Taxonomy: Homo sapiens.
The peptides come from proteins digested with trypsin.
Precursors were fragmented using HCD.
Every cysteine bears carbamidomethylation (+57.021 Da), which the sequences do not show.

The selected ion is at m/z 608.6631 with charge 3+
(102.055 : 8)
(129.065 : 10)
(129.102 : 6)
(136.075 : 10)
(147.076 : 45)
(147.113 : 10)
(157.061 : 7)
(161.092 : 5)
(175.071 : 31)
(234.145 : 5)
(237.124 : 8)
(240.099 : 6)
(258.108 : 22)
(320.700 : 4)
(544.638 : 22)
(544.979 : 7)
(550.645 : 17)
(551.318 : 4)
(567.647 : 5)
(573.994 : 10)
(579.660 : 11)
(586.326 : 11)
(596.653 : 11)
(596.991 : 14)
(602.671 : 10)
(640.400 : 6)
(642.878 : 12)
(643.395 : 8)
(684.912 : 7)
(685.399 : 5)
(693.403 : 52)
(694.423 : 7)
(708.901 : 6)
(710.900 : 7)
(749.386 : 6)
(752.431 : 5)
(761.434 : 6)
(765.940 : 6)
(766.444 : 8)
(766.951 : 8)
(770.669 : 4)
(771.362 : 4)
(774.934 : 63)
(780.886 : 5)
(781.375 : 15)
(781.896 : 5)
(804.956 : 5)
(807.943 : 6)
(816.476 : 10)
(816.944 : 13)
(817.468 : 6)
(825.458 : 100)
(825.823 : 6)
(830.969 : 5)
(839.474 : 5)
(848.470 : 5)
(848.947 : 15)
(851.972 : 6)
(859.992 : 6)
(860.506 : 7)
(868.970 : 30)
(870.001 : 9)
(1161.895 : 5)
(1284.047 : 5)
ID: SSTYTLRVFELRHSK
Posterior probability: 0.99
Molecular formula: C81H130N24O24; Calculated mass: 1822.9690 Da; Matched intensity: 55%; Backbone bonds with an ion: 8 of 14; Protein match: Receptor-type tyrosine-protein phosphatase C (PTPRC, P08575); Species: Homo sapiens; Precursor neutral mass: 1822.967 Da
Ions assigned:
(102.055 : 8) (E immonium)
(129.065 : 10) (n/a)
(129.102 : 6) (y1-18)
(136.075 : 10) (Y immonium)
(147.076 : 45) (a2)
(147.113 : 10) (y1)
(157.061 : 7) (b2-18)
(161.092 : 5) (n/a)
(175.071 : 31) (b2)
(234.145 : 5) (y2)
(237.124 : 8) (n/a)
(240.099 : 6) (n/a)
(258.108 : 22) (b3-18)
(320.700 : 4) (y5^2)
(544.638 : 22) (n/a)
(544.979 : 7) (n/a)
(550.645 : 17) (y13^3)
(551.318 : 4) (n/a)
(567.647 : 5) (n/a)
(573.994 : 10) (n/a)
(579.660 : 11) (n/a)
(586.326 : 11) (n/a)
(596.653 : 11) (n/a)
(596.991 : 14) (n/a)
(602.671 : 10) (n/a)
(640.400 : 6) (n/a)
(642.878 : 12) (y10^2)
(643.395 : 8) (n/a)
(684.912 : 7) (n/a)
(685.399 : 5) (n/a)
(693.403 : 52) (y11^2)
(694.423 : 7) (n/a)
(708.901 : 6) (n/a)
(710.900 : 7) (n/a)
(749.386 : 6) (n/a)
(752.431 : 5) (n/a)
(761.434 : 6) (n/a)
(765.940 : 6) (n/a)
(766.444 : 8) (n/a)
(766.951 : 8) (n/a)
(770.669 : 4) (n/a)
(771.362 : 4) (n/a)
(774.934 : 63) (y12^2)
(780.886 : 5) (n/a)
(781.375 : 15) (n/a)
(781.896 : 5) (n/a)
(804.956 : 5) (n/a)
(807.943 : 6) (n/a)
(816.476 : 10) (n/a)
(816.944 : 13) (y13-17^2)
(817.468 : 6) (n/a)
(825.458 : 100) (y13^2)
(825.823 : 6) (n/a)
(830.969 : 5) (n/a)
(839.474 : 5) (n/a)
(848.470 : 5) (n/a)
(848.947 : 15) (n/a)
(851.972 : 6) (n/a)
(859.992 : 6) (n/a)
(860.506 : 7) (n/a)
(868.970 : 30) (y14^2)
(870.001 : 9) (n/a)
(1161.895 : 5) (n/a)
(1284.047 : 5) (n/a)